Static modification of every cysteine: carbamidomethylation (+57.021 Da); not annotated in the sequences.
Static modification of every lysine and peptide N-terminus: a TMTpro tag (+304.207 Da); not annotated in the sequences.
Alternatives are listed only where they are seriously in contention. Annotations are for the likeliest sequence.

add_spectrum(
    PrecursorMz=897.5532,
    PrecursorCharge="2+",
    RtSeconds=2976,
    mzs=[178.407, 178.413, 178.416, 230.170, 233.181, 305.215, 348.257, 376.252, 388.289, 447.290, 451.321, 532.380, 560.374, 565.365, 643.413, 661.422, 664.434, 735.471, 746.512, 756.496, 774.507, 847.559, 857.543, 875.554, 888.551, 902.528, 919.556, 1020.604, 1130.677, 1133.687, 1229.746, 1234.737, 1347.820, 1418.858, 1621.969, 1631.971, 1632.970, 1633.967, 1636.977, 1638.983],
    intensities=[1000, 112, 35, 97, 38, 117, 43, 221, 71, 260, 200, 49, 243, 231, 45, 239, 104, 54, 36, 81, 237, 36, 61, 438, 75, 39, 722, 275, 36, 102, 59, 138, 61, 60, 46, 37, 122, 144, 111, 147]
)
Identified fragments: y1 451.321 | y2 565.365 | y3 664.434 | y4 735.471 | y6 919.556 | y7 1020.604 | y8 1133.687 | y9 1234.737 | y10 1347.820 | y11 1418.858 | b1 376.252 | b2 447.290 | b3 560.374 | b4 661.422 | b5 774.507 | b6 875.554 | b9 1130.677 | b10 1229.746 | y6-NH3 902.528 | b4-H2O 643.413 | b5-H2O 756.496 | b6-H2O 857.543 | a1 348.257 | a3 532.380 | a5 746.512 | a6 847.559 | p-H2O 2+ 888.551 | whole tag 305.215
Potential peptides:
* AALTLTPSAVNK, firm
Modifications: only the fixed ones; Monoisotopic mass: 1793.0908 Da; Matched intensity: 68%; Backbone bonds with an ion: 10 of 11; Protein match: Iron-sulfur cluster assembly 1 homolog, mitochondrial (ISCA1, Q9BUE6); Measured neutral mass: 1793.092 Da; Order not shown by the fragments: P7-S8

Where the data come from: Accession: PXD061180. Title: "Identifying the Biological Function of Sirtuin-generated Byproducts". Sample species: Homo sapiens. Sample conditions: strain: HCT116; material: cell lysate; extract: soluble fraction after 48-58 °C heat gradient; multiplexed treatments: water control, O-acetyl-ADP-ribose, ADP-ribose, nicotinamide, NAD, AMP (1 mM each). Proteins were cut into peptides with trypsin. Fragmentation was carried out by HCD, with Orbitrap Fusion Lumos as the instrument.